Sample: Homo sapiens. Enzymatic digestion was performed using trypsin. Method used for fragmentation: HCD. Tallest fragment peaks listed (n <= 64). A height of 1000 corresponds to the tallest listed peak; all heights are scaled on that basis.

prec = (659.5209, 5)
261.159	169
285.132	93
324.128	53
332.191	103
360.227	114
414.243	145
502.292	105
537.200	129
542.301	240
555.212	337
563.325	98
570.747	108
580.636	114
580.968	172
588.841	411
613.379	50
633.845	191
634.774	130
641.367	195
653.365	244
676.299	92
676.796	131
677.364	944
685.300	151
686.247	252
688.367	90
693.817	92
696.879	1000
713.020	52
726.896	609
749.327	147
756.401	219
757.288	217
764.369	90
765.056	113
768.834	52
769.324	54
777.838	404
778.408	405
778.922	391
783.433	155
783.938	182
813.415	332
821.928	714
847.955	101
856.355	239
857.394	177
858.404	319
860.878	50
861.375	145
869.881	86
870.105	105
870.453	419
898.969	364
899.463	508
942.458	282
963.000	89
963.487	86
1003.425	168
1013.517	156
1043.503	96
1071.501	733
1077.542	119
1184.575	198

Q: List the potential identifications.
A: HGESGSMAVFHQTQGPSYSESKRLEFVAAR [99%]

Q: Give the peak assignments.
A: y12^2 696.879; y14^2 821.928; y16^2 iso1 899.463; y15^2 870.453; y10^2 588.841; y13^2 778.408; b15^2 777.838; y16^2 898.969; b6 555.212; y21^3 813.415; b7 686.247; y11^2 653.365; b9 856.355; b8 757.288; y15^3 iso1 580.968; b10 1003.425; y18^2 1013.517; b13^2 685.300; b14^2 749.327; b17-17^2 861.375; b13-18^2 iso1 676.796; b12^2 634.774; b6-18 537.200; y19^2 1077.542; y15^3 580.636; b11^2 570.747; y23^3 870.105; y5 563.325; int FH 285.132; b13-18^2 676.299; y12-17^2 688.367; y17^2 963.000; b17^2 869.881; b15-17^2 769.324; b3 324.128; b15-18^2 768.834; b17-18^2 860.878